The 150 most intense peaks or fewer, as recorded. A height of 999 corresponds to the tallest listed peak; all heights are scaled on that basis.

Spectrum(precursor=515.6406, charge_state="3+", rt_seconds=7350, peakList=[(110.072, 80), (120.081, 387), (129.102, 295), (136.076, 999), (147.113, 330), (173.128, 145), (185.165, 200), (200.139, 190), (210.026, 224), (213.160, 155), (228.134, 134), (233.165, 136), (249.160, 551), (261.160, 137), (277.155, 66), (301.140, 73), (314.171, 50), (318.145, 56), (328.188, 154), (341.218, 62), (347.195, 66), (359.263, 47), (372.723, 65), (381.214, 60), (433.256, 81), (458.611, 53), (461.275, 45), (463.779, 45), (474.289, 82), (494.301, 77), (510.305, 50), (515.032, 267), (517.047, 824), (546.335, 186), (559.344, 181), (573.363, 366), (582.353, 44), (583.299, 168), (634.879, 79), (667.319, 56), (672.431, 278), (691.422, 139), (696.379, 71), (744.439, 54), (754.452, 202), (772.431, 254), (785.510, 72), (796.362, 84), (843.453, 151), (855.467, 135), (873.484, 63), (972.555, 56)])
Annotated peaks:
ion	m/z
y1	147.113
y3	359.263
y4	474.289
y5	573.363
y6	672.431
y11^2+	634.879
y12^2+	691.422
b2	277.155
b3	433.256
b4	546.335
b6	772.431
b7	873.484
b8	972.555
y1-H2O	129.102
b7-H2O	855.467
a2	249.160
a6	744.439
int. LV-CO	185.165
int. LV	213.160
int. VVD	314.171
int. VDL	328.188
imm(Y)	136.076
Potential peptides:
#1 YLRIPETVVDLVK [99%]
PTMs: none; Calculated monoisotopic mass: 1543.8974 Da; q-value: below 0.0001; Protein match: Probable U6 snRNA-associated Sm-like protein LSm4 (lsm-4, Q19952); Location: 69-81; Species: Caenorhabditis elegans; Order not shown by the fragments: P5-E6, L11-V12

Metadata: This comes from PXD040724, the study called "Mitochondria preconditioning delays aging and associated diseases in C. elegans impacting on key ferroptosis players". Organism(s): Caenorhabditis elegans. Experimental condition: material: whole worms; extract: tryptic digest of worm lysate. Proteins were cut into peptides with trypsin. The data come from Q Exactive.